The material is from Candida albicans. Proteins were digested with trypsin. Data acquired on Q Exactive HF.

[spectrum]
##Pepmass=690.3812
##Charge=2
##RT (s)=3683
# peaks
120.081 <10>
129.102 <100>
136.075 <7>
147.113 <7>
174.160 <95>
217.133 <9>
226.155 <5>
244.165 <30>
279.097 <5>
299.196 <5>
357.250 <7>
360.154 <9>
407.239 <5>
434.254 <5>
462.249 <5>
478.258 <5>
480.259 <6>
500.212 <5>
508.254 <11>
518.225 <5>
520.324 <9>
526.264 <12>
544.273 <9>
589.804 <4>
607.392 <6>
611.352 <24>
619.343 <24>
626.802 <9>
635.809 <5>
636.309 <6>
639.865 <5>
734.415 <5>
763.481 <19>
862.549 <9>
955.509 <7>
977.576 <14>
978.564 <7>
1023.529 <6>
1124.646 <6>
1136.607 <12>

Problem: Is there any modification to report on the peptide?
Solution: Nope.

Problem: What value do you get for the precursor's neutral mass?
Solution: Neutral mass: 1378.748 Da; formula: (m/z − 1.00728) × 2.

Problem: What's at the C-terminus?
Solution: That is lysine (K).

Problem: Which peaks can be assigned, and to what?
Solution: {"y1": 147.113, "y2": 244.165, "y3": 357.250, "y5": 607.392, "y7": 763.481, "y8": 862.549, "y9": 977.576, "y10": 1124.646, "y11^2": 611.352, "y12^2": 639.865, "b5": 518.225, "b10": 1023.529, "b11": 1136.607, "y1-H2O": 129.102, "y2-H2O": 226.155, "b5-H2O": 500.212, "int(PFD)": 360.154, "int(GVHL)": 407.239, "imm. F": 120.081}

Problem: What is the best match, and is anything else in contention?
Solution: TGPFDVGVHLLPK 90%